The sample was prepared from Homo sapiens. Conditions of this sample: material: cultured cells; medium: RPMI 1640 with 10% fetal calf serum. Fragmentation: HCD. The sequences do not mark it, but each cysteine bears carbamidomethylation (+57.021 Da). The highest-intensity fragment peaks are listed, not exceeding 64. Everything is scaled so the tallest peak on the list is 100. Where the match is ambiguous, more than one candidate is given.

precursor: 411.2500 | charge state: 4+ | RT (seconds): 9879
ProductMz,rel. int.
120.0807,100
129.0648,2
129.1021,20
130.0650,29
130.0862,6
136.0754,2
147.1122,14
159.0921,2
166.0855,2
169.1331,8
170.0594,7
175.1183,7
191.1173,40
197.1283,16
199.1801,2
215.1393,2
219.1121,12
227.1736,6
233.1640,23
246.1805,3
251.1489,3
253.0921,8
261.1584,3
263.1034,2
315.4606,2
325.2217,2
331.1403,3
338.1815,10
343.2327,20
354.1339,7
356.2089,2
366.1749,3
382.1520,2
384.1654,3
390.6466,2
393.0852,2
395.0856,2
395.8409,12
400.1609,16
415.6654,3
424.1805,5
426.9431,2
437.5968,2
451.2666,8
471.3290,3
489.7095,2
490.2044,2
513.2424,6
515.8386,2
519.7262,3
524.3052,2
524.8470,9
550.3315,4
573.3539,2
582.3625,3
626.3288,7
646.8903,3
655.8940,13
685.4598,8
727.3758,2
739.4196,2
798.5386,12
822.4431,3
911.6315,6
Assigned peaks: y1+ at 147.1122; y2+ at 246.1805; y3+ at 343.2327; y4+ at 471.3290; y6+ at 685.4598; y7+ at 798.5386; y8+ at 911.6315; y9++ at 524.8470; y10++ at 582.3625; y11++ at 655.8940; y11+++ at 437.5968; b2+ at 219.1121; b6++ at 366.1749; y1-H2O+ at 129.1021; y1-NH3+ at 130.0862; y3-H2O+ at 325.2217; y9-H2O++ at 515.8386; y10-H2O++ at 573.3539; y11-H2O++ at 646.8903; b13-H2O++ at 739.4196; a2+ at 191.1173; internal PV-CO at 169.1331; internal PV at 197.1283; internal LL-CO at 199.1801; internal LT at 215.1393; internal LL at 227.1736; internal FL-CO at 233.1640; internal HL at 251.1489; internal DH at 253.0921; internal FL at 261.1584; internal FD at 263.1034; internal FDH at 400.1609; internal LFDH at 513.2424; imm(F) at 120.0807
What it could be:
1) AFLFDHLLTLKPVK (confidence 99%)
Monoisotopic mass: 1640.9654 Da | Precursor mass error: +3.3 ppm | Explained intensity: 73% | Backbone bonds with an ion: 11 of 13 | Organism: Homo sapiens | Observed mass: 1640.971 Da | Order not fixed by the main ion series: A1-F2, T9-L10